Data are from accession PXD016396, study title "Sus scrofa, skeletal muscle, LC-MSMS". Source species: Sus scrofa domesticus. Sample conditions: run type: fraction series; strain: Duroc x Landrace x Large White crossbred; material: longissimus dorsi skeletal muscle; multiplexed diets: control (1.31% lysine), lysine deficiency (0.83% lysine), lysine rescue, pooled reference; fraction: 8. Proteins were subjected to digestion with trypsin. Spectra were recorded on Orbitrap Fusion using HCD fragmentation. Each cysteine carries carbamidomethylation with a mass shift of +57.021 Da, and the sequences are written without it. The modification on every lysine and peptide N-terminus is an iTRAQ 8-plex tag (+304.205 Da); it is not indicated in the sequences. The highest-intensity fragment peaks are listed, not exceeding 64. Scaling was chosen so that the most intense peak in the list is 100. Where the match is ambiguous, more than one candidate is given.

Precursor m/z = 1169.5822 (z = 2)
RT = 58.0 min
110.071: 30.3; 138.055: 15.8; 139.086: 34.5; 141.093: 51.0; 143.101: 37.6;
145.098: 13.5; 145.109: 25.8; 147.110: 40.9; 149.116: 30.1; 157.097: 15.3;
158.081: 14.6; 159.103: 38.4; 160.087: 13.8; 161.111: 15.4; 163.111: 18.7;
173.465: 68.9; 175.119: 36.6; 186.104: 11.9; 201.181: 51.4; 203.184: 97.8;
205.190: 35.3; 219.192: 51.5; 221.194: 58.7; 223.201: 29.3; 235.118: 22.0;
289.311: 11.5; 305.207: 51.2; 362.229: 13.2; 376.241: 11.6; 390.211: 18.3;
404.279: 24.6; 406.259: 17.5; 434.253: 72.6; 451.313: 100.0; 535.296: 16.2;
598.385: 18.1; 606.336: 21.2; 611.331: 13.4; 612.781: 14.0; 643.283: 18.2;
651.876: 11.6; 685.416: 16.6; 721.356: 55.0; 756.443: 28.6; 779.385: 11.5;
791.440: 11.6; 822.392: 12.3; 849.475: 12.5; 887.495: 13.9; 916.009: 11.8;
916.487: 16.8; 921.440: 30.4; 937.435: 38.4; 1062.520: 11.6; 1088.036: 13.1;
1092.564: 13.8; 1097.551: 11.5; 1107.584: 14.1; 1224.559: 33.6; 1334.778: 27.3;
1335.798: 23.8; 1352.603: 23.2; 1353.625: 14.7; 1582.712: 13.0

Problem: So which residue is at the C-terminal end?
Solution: The residue is lysine (K).

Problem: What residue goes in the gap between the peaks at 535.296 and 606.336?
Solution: The gap is 71.040, which matches alanine (A), residue mass 71.037.

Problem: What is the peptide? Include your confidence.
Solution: ETADTDTADQVMASFK (near certain, 99%)

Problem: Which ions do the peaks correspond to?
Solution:
406.259  a(1)
434.253  b(1)
451.313  y(1)
535.296  b(2)
598.385  y(2)
606.336  b(3)
685.416  y(3)
721.356  b(4)
756.443  y(4)
887.495  y(5)
937.435  b(6)
1224.559  b(9)
1352.603  b(10)
1582.712  b(12)

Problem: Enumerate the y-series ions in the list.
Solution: y1, y2, y3, y4 and y5.

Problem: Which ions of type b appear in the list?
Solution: b1, b2, b3, b4, b6, b9, b10 and b12.

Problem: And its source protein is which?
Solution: Alpha-actinin-1 (A0A8D0Z9E8), residues 871 to 886; it is shared, with other genes numbering 34.